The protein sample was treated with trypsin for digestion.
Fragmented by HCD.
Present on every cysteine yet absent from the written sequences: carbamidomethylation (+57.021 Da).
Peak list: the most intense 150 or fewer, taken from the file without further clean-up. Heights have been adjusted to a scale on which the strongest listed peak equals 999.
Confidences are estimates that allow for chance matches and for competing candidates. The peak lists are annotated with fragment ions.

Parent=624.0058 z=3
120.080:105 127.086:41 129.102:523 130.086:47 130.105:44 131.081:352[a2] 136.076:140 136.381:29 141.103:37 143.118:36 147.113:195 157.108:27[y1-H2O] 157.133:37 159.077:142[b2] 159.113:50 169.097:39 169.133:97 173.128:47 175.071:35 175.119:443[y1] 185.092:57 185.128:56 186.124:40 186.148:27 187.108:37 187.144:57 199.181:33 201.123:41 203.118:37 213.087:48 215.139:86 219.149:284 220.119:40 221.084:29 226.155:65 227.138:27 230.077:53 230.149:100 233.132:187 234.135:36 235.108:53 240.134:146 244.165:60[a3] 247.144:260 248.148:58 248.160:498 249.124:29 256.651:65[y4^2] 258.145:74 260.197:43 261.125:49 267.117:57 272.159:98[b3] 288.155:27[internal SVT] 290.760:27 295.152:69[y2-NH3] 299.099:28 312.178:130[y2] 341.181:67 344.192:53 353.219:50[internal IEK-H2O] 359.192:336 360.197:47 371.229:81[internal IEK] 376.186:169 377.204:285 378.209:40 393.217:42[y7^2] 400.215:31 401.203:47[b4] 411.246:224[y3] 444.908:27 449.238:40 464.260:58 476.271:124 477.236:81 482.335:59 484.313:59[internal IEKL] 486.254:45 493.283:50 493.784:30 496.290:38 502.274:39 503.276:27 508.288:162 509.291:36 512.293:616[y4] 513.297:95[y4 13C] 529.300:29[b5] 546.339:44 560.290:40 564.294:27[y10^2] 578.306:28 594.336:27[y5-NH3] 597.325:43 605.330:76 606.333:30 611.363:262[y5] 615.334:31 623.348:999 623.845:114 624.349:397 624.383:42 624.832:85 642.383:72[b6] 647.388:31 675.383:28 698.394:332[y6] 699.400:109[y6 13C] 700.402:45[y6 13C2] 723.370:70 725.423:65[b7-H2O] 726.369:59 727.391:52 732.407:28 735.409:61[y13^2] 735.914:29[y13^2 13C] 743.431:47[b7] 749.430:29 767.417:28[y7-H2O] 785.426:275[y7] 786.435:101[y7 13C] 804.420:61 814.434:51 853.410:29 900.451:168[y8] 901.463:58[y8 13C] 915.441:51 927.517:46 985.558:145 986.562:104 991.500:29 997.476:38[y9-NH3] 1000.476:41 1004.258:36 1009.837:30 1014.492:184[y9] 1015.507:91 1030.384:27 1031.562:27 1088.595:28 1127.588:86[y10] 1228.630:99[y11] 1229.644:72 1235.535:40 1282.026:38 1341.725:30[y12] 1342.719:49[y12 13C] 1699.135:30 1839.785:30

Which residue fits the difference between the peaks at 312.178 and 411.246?
The match is valine (V): gap 99.068, residue mass 99.068.

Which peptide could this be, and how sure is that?
SAIEKLTLNDSSVTVHR (99%)

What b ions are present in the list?
b2, b3, b4, b5, b6 and b7.